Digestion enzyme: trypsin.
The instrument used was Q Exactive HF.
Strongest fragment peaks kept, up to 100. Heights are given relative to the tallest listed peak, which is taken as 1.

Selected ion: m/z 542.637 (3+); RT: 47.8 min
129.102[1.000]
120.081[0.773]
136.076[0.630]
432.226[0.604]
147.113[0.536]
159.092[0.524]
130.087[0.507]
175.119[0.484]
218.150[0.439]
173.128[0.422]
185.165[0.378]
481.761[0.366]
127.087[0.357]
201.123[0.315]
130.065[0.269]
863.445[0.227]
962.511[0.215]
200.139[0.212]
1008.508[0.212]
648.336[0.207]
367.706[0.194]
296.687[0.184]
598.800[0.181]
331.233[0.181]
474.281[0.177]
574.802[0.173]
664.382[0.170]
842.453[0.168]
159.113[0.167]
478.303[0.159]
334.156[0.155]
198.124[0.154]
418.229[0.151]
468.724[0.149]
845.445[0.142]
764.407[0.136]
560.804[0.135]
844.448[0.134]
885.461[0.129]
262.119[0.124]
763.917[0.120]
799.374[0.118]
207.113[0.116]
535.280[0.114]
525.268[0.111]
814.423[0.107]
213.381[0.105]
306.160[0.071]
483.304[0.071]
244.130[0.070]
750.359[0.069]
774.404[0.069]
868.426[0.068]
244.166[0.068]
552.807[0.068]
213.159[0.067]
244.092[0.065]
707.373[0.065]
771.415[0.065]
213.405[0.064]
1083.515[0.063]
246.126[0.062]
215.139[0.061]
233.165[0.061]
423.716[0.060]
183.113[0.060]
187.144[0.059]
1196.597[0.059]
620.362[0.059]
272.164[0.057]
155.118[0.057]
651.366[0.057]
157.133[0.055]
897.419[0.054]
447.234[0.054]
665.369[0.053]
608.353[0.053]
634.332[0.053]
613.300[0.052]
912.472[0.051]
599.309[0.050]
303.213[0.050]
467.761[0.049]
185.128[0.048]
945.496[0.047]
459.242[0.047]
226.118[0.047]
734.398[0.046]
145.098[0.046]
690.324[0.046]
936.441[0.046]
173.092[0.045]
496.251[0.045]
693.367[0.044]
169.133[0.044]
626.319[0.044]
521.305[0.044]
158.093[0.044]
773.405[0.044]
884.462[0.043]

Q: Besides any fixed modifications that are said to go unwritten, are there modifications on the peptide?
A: No, none.

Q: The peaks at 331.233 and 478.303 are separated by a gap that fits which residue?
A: The residue matching the gap of 147.070 is phenylalanine (F), residue mass 147.068.

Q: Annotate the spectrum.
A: F immonium = 120.081, y_1-H2O = 129.102, y_1-NH3 = 130.087, y_1 = 147.113, internal LA-CO = 157.133, W immonium = 159.092, internal LA = 185.128, a_2 = 185.165, y_2-H2O = 200.139, y_2-NH3 = 201.123, b_2 = 213.159, y_2 = 218.150, internal NE = 244.092, internal WF-CO = 306.160, y_3 = 331.233, internal WF = 334.156, b_6++ = 367.706, b_7-NH3++ = 423.716, b_7++ = 432.226, y_4 = 478.303, b_8++ = 481.761, b_4 = 483.304, b_9++ = 574.802, b_5 = 620.362, b_10++ = 648.336, y_5 = 664.382, y_11++ = 707.373, y_12++ = 763.917, b_7-H2O = 845.445, b_7 = 863.445, b_8-NH3 = 945.496, b_8 = 962.511

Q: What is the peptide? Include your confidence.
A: VLNRHNEVWFLAK (prob. 99%)